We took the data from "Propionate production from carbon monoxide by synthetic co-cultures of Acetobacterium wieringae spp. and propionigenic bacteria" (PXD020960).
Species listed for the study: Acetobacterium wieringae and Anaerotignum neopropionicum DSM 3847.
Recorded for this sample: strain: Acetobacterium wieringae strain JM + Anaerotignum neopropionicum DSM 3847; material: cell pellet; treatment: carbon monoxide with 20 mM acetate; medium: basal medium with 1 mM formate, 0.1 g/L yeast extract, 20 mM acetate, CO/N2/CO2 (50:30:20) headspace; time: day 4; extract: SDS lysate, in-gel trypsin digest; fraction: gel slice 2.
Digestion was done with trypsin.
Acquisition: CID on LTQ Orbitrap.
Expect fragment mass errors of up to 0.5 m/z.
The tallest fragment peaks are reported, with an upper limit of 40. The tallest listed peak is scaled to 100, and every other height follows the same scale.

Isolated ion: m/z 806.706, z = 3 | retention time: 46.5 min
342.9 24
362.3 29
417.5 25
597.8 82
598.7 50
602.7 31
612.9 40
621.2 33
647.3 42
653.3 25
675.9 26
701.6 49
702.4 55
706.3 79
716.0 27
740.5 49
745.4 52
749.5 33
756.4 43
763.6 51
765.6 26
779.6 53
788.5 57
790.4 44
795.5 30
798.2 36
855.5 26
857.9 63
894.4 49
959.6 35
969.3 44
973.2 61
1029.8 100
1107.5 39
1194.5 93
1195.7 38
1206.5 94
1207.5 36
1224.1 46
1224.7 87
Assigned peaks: 756.4 y6; 855.5 y7; 1194.5 y10; 597.8 y10^2; 647.3 y11^2; 1029.8 y17^2; 1224.7 b10; 612.9 b10^2; 342.9 b3-H2O or y5^2; 1195.7 y10+i
Proposed sequence: EAC(cam)NPFYDKVPEIVADYMEK
Confidence: probable, 90%
Modifications: carbamidomethylation on C3
Theoretical neutral mass: 2417.0919 Da
Cleavages seen: 5 of 19
Protein: Pyruvate:ferredoxin oxidoreductase (nifJ, A0A1F2PLS7)
Protein's organism: Acetobacterium wieringae
Precursor neutral mass: 2417.096 Da